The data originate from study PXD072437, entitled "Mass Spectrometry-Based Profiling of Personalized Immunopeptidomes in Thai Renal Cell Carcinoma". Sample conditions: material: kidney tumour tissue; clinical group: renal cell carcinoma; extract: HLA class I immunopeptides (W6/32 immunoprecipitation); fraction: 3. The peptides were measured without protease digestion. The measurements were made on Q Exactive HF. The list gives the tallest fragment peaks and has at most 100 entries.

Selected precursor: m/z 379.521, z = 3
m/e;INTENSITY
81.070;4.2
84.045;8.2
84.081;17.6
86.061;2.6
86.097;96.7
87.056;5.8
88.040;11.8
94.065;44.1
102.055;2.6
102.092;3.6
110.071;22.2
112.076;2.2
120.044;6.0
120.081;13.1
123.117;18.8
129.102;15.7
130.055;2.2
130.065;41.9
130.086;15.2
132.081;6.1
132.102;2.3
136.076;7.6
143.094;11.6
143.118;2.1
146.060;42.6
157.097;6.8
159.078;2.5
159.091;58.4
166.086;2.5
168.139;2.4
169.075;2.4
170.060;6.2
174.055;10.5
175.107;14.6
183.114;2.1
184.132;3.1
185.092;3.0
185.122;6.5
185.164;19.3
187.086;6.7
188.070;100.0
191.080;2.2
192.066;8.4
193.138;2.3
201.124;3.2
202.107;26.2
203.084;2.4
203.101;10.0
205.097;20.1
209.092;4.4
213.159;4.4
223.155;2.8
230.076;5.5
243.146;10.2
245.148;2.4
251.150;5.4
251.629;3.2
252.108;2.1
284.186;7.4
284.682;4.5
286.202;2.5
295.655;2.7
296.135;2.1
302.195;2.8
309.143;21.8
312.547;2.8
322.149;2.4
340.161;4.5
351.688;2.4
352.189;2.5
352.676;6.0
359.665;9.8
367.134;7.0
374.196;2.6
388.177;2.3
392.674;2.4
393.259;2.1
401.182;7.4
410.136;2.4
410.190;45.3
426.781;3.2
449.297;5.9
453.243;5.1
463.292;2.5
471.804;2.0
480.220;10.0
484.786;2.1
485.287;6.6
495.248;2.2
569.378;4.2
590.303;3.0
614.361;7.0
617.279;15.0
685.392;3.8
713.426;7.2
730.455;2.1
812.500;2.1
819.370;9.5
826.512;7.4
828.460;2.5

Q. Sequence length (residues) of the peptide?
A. 9 residues.

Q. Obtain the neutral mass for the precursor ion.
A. (m/z − 1.00728) × 3 = 1135.541 Da.

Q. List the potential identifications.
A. TTHLHNDLW (99%)

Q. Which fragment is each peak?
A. L/I immonium 86.097, W immonium 159.091, b7(2+) 410.190, H immonium 110.071, y1 205.097, a2 175.107, D immonium 88.040, int LHND 480.220, b2 203.101, b7 819.370, b7-H2O(2+) 401.182, int HND 367.134, y1-H2O 187.086, b6(2+) 352.676, N immonium 87.056, b4 453.243, b3 340.161, b5 590.303, b2-H2O 185.092, b5(2+) 295.655, b3-H2O 322.149